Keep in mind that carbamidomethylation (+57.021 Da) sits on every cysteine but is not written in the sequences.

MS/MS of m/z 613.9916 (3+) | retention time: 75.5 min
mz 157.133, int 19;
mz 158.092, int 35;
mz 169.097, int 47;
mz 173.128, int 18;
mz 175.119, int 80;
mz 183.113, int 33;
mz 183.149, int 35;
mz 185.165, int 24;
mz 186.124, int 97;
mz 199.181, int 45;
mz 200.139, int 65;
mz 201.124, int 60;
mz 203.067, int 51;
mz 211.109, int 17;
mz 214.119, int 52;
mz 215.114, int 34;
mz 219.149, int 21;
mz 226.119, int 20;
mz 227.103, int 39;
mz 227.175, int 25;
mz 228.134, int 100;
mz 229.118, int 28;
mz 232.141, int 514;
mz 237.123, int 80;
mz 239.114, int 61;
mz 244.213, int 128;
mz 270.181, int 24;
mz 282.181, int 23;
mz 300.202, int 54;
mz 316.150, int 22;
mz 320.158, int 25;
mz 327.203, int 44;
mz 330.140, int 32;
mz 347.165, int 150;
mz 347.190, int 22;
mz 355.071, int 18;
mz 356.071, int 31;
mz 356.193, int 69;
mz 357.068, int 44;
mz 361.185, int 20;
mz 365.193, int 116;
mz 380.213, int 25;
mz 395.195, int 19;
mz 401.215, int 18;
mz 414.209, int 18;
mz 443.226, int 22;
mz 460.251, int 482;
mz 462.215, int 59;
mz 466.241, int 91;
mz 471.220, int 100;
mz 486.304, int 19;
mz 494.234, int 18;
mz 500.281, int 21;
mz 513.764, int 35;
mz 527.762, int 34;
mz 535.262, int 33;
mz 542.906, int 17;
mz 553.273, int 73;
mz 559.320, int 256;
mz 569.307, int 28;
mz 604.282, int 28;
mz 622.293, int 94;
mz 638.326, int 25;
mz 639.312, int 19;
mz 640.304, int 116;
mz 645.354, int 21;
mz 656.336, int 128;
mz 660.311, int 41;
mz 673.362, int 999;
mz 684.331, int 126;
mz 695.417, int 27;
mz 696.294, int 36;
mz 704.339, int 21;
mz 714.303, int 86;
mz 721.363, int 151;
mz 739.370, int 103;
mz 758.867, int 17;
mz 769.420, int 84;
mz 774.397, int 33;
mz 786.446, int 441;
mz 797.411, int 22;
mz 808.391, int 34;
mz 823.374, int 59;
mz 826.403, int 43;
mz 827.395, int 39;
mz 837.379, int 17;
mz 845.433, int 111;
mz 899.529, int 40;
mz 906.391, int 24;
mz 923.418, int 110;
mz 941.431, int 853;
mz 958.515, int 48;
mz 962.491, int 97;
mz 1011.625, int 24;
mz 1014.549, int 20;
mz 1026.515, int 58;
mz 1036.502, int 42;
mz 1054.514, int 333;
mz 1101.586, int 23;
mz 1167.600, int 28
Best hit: NIHTSSVSDIINVLDGR (secure)
Mods: none
Monoisotopic mass: 1838.9486 Da
Precursor mass error: +2.4 ppm
Cleavages seen: 15 of 16
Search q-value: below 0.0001
From protein: WD domain containing protein (EHI_168370, C4M4P7)
Location: 393-409
Precursor neutral mass: 1838.953 Da
Stretches of unproven order: N1-I2
Peak labels: y1 (175.119), y2 (232.141), y3 (347.165), y4 (460.251), y5 (559.320), y6 (673.362), y7 (786.446), y8 (899.529), y9 (1014.549), y10 (1101.586), b2 (228.134), b3 (365.193), b4 (466.241), b5 (553.273), b6 (640.304), b7 (739.370), b8 (826.403), b9 (941.431), b9^2 (471.220), b10 (1054.514), b10^2 (527.762), b11 (1167.600), y1-NH3 (158.092), y2-NH3 (215.114), y3-NH3 (330.140), y4-NH3 (443.226), y6-NH3 (656.336), y7-NH3 (769.420), b2-NH3 (211.109), b5-H2O (535.262), b6-H2O (622.293), b7-H2O (721.363), b7-H2O^2 (361.185), b8-H2O (808.391), b9-H2O (923.418), b9-H2O^2 (462.215), b10-H2O (1036.502), a2 (200.139), a10 (1026.515), internal NV-CO (186.124), internal II-CO (199.181), internal DI-CO (201.124), internal SD (203.067), internal NV (214.119), internal II (227.175), internal DI (229.118), internal HT (239.114), internal SDI (316.150), internal INV (327.203)

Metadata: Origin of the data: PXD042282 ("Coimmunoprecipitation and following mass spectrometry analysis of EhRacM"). Taxon: Entamoeba histolytica HM-1:IMSS. The sample: strain: HM-1:IMSS; material: trophozoites; genotype: empty vector (pEhEx-HA mock); treatment: DSP crosslinking; medium: BIS medium; extract: anti-HA co-immunoprecipitation eluate. The proteins underwent trypsin digestion. MS instrument: Orbitrap Fusion Lumos.